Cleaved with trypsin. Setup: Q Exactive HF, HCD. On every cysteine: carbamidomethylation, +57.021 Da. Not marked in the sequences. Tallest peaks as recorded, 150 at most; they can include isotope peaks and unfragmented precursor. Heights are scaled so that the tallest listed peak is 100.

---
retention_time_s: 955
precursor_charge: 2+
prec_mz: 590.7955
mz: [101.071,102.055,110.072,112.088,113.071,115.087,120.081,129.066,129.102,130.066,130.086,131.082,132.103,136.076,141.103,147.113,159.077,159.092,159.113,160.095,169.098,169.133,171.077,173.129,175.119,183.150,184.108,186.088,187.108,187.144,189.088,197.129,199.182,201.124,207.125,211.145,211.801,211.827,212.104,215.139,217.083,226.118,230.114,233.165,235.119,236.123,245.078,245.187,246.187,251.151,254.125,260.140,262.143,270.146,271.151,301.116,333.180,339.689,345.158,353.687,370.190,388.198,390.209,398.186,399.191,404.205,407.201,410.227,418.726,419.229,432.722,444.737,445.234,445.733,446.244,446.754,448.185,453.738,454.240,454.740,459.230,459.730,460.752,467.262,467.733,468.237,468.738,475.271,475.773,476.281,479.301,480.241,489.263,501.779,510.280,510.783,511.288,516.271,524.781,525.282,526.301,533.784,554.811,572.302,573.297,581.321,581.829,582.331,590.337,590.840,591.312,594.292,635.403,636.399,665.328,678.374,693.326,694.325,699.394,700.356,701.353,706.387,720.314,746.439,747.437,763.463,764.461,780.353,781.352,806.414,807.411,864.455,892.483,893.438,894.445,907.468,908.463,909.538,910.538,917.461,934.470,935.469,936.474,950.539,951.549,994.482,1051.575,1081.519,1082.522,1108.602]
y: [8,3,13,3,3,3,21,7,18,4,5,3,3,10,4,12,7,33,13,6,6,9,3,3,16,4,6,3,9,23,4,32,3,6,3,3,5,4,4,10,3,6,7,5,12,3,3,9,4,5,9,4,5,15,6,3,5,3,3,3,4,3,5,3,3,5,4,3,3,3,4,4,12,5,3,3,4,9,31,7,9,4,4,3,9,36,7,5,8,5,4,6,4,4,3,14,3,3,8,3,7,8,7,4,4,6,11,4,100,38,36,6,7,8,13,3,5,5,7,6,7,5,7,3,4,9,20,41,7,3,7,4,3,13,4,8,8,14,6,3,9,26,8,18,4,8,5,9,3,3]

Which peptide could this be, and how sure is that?
VSTIDANFADK
Certainty: firm
Could also be: none found

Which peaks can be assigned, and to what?
147.113 y1; 262.143 y2; 333.180 y3; 480.241 y4; 594.292 y5; 665.328 y6; 780.353 y7; 893.438 y8; 994.482 y9; 1081.519 y10; 187.108 b2; 516.271 b5; 701.353 b7; 129.102 y1-H2O; 130.086 y1-NH3; 169.098 b2-H2O; 270.146 b3-H2O; 159.113 a2; 301.116 int DAN; 448.185 int DANF; 120.081 imm. F; 271.151 b3-H2O isotope; 781.352 y7 isotope; 894.445 y8 isotope; 1082.522 y10 isotope

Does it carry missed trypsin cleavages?
No missed cleavages.

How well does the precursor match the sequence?
The expected m/z is 590.7959, making the error -0.6 ppm.

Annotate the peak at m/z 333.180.
Peak m/z 333.180 -> y3: the last 3 residues (ADK), charge 1+.

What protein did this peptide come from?
Large ribosomal subunit protein eL8A (RPL8A, P17076), residues 215 to 225; it is shared, with other genes numbering 1.